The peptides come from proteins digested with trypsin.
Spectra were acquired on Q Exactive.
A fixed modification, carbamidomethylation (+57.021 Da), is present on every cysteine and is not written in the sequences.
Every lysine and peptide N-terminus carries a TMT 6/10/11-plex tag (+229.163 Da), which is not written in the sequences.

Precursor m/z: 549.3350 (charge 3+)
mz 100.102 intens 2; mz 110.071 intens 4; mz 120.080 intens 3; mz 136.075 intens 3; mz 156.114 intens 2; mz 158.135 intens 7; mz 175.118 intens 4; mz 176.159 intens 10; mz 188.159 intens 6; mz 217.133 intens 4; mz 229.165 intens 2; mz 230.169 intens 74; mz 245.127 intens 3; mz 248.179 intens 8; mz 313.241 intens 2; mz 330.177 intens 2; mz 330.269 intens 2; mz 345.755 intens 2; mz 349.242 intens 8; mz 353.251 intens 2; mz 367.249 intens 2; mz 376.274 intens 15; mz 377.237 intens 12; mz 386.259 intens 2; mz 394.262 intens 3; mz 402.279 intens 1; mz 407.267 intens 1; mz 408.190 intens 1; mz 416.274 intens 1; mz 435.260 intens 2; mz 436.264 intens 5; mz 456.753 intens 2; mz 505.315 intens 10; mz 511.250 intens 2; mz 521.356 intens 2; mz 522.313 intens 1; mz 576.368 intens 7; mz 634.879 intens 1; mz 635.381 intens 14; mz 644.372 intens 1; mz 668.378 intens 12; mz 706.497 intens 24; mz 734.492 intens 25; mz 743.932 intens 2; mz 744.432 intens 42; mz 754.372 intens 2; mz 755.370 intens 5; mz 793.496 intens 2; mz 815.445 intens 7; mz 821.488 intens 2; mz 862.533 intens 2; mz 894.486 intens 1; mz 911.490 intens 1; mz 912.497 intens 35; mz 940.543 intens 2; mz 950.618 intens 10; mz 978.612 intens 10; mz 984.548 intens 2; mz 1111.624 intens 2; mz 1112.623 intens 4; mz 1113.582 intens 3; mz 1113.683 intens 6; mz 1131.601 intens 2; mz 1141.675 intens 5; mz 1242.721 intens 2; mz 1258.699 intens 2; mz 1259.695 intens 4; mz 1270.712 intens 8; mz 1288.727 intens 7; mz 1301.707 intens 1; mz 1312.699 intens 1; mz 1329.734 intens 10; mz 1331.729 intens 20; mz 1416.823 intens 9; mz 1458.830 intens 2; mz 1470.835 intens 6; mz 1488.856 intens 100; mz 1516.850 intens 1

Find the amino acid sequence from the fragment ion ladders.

With m/z 549.3350 and charge 3+, the precursor has a neutral mass of 1644.983 Da.

We read the y series from the C-terminus, starting from water plus a proton (19.018):
y1 376.274: +357.256 = K(+229.16)
y2 505.315: +129.041 = E
y3 668.378: +163.063 = Y
y4 815.445: +147.067 = F
y5 912.497: +97.052 = P
Taking the last y ion from MH+ leaves 733.49 = a gap that may be F + K(+229.16), after taking off the terminal +229.16 (this step gives no order)

b ions: N-terminus first, starting mass one proton (1.007):
b1 377.237: +376.230 = F with the terminal +229.16
b2 734.492: +357.255 = K(+229.16)
b4 978.612: +244.120 = a gap that may be F + P, or L/I + M (this step gives no order)
b5 1141.675: +163.063 = Y
b6 1270.712: +129.037 = E
The last b ion falls 357.27 short of MH+ minus water, which corresponds to K(+229.16)

Match: FKPFYEK, calculated mass 1644.985 Da.

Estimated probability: 99%
Explained peaks:
120.080: immonium F
136.075: immonium Y
230.169: whole tag
349.242: a1+
376.274: y1+
377.237: b1+
407.267: b3-H2O++
408.190: internal PFY
416.274: b3++
456.753: y5++
505.315: y2+
635.381: y6++
668.378: y3+
706.497: a2+
734.492: b2+
815.445: y4+
894.486: y5-H2O+
912.497: y5+
950.618: a4+
978.612: b4+
1113.683: a5+
1141.675: b5+
1242.721: a6+
1270.712: b6+